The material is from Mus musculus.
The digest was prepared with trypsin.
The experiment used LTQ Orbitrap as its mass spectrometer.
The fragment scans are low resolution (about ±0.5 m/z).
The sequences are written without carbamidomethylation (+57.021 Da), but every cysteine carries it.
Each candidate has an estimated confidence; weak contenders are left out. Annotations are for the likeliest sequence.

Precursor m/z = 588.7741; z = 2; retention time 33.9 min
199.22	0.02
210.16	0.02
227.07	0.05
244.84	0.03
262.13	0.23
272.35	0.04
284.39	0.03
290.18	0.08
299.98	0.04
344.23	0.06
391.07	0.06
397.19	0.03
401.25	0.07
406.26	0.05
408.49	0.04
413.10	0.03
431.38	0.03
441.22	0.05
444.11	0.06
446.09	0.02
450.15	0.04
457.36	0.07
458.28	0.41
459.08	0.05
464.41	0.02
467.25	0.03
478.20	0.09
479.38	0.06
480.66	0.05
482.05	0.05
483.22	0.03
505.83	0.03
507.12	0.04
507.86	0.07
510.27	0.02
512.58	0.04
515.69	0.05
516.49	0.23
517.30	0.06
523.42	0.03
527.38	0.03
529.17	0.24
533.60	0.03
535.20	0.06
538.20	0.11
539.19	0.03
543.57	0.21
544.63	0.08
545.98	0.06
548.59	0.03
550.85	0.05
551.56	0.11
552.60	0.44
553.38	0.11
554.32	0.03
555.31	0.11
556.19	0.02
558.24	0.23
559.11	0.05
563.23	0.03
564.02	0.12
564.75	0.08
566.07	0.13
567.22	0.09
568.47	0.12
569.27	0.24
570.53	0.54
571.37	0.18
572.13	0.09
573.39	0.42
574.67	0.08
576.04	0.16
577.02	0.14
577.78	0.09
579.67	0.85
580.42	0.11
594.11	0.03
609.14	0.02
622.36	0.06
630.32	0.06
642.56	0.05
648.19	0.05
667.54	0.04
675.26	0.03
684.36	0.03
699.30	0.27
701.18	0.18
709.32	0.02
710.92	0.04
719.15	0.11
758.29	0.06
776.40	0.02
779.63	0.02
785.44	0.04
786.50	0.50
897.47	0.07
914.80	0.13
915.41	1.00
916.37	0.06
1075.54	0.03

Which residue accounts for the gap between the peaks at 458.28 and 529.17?
The distance between the peaks is 70.89, which fits the residue mass of alanine (A), 71.04.

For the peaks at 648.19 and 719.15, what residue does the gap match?
Delta = 70.96; match: alanine (A) (residue mass 71.04).

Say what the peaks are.
y(2) +YR(+6.02) at 344.23, y(3) +G at 401.25, y(4) +G at 458.28, y(5) +A at 529.17, y(7) +LG at 699.30, y(8) +S at 786.50, y(9) +E at 915.41, y(10) +C at 1075.54, y(10)++ at 538.20, b(2) +TC at 262.13, b(3) +E at 391.07, b(4) +S at 478.20, b(6) +LG at 648.19, b(7) +A at 719.15, b(8) +G at 776.40, y(4)-NH3 at 441.22, y(6)-NH3 at 569.27, y(9)-H2O at 897.47, b(6)-H2O at 630.32, b(7)-H2O at 701.18, b(8)-H2O at 758.29, a(4) at 450.15, parent-H2O++ at 579.67, y(4) isotope at 459.08, y(9) isotope at 916.37

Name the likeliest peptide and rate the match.
1. TCESLGAGGYR(+6.02) 99%